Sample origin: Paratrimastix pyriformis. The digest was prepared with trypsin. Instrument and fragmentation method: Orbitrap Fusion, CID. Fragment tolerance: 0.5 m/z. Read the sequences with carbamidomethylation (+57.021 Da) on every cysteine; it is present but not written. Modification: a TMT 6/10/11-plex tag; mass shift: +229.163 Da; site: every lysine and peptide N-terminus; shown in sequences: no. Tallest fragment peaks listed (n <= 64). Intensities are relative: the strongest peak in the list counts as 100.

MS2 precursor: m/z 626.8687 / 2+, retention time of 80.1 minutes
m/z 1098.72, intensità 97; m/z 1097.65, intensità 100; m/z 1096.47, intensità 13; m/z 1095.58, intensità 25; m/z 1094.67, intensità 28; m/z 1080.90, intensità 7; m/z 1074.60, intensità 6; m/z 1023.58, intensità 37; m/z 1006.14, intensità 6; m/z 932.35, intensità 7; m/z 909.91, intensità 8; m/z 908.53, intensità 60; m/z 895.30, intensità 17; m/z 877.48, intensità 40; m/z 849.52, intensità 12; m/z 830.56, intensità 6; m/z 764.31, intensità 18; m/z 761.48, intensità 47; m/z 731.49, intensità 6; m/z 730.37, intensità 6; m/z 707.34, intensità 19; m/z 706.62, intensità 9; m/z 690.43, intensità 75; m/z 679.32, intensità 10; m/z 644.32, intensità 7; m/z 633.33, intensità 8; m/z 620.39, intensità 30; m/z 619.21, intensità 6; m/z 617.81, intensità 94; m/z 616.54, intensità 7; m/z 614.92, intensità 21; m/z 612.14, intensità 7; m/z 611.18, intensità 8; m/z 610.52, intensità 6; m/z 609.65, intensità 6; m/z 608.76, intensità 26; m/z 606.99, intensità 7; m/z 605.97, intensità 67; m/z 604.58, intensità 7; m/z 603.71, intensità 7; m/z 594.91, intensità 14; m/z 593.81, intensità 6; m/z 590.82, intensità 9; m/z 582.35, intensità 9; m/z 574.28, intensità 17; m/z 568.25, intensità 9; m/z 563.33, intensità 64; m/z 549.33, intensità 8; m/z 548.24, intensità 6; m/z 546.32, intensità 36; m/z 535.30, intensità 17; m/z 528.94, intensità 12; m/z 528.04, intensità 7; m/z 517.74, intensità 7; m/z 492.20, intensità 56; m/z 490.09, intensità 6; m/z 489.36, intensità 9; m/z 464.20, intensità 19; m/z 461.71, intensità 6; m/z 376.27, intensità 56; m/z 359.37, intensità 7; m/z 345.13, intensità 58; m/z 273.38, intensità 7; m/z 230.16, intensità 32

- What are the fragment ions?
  {"376.27": "y1 +K", "489.36": "y2 +L", "546.32": "y3 +G", "633.33": "y4 +S", "690.43": "y5 +G", "761.48": "y6 +A", "908.53": "y7 +F", "345.13": "b1 +D", "492.20": "b2 +F", "563.33": "b3 +A", "620.39": "b4 +G", "707.34": "b5 +S", "764.31": "b6 +G", "877.48": "b7 +L", "464.20": "a2", "535.30": "a3", "679.32": "a5", "617.81": "parent-H2O²⁺"}

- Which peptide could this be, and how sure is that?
  DFAGSGLK [99%]